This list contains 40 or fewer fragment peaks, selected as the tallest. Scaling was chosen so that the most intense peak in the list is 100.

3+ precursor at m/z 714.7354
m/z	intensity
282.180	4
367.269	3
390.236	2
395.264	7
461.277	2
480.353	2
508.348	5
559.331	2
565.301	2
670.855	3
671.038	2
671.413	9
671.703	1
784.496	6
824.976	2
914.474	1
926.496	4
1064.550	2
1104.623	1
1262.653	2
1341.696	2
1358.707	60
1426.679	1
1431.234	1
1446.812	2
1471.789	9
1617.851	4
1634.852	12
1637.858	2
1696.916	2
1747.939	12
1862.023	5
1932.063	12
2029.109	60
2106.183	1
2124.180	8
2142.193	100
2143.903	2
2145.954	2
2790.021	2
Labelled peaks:
  2142.193 prec
  2029.109 y18
  1358.707 y12
  1634.852 y14
  1747.939 y15
  1932.063 y17
  671.413 b6
  1471.789 y13
  395.264 b4
  784.496 b7
  508.348 b5
  282.180 b3
  926.496 y8
  670.855 y12-H2O 2+
  367.269 a4
  480.353 a5
  824.976 b15 2+
  565.301 y5
  390.236 internal-LLY
  461.277 internal-ALLY
  1446.812 b13-H2O
Putative peptide: IPALLYLPPTHTFLAFAEK
Confidence in the match: 0.99
Mods: none; Chemical formula: C106H160N22O25; Monoisotopic mass: 2141.1925 Da; Explained intensity: 88%; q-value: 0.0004; Protein match: Sialidase-3 (Neu3, Q9JMH7); Position in protein: 26-44; Observed mass: 2141.184 Da; Order not fixed by the main ion series: P8-H11, T12-L14, F16-K19

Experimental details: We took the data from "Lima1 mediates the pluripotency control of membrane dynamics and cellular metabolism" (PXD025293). The sample was sourced from Mus musculus. Sample details: treatment: proximity-dependent biotinylation of Lima1 interactors; extract: anti-biotin antibody enrichment of biotinylated peptides. The peptides come from proteins digested with trypsin. Note that the instrument was timsTOF Pro. Note that fragments of known charge are reported as if singly charged.